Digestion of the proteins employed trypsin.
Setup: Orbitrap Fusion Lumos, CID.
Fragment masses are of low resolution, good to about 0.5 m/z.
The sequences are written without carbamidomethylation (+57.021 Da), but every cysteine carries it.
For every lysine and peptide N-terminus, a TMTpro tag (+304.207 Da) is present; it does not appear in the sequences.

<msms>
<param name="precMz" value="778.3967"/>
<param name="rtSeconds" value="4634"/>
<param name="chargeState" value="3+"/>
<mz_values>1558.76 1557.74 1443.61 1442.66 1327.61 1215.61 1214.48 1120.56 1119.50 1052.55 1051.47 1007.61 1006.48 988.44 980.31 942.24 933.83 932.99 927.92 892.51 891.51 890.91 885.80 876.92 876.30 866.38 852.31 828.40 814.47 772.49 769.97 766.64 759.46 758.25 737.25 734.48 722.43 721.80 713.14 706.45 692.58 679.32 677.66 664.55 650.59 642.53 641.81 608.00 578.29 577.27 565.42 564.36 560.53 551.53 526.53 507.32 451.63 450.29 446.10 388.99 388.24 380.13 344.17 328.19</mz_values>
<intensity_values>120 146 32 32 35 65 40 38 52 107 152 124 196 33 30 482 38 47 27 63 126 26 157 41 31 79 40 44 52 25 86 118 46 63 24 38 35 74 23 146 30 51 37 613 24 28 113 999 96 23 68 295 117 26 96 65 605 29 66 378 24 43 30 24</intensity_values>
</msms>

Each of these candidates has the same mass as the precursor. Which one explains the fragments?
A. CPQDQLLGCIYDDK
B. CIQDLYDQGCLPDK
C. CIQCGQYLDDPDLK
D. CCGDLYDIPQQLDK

Choice C (CIQCGQYLDDPDLK). Per candidate, the matched b and y ions number 2 for A, 6 for B, 20 for C and 2 for D.

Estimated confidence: confident, 99%
Assigned peaks: 388.99 -> y4++ | 526.53 -> b6++ | 560.53 -> y7++ | 564.36 -> y2 | 565.42 -> y2 iso1 | 578.29 -> b2 | 608.00 -> b7++ | 641.81 -> y8++ | 664.55 -> b8++ | 679.32 -> y3 | 706.45 -> b3 | 721.80 -> b9++ | 734.48 -> y10++ | 814.47 -> y11++ | 866.38 -> b4 | 885.80 -> b12++ | 891.51 -> y5 | 892.51 -> y5 iso1 | 932.99 -> b13-H2O++ | 942.24 -> b13++ | 988.44 -> y6-H2O | 1006.48 -> y6 | 1007.61 -> y6 iso1 | 1051.47 -> b6 | 1052.55 -> b6 iso1 | 1119.50 -> y7 | 1120.56 -> y7 iso1 | 1214.48 -> b7 | 1327.61 -> b8 | 1442.66 -> b9 | 1443.61 -> b9 iso1 | 1557.74 -> b10 | 1558.76 -> b10 iso1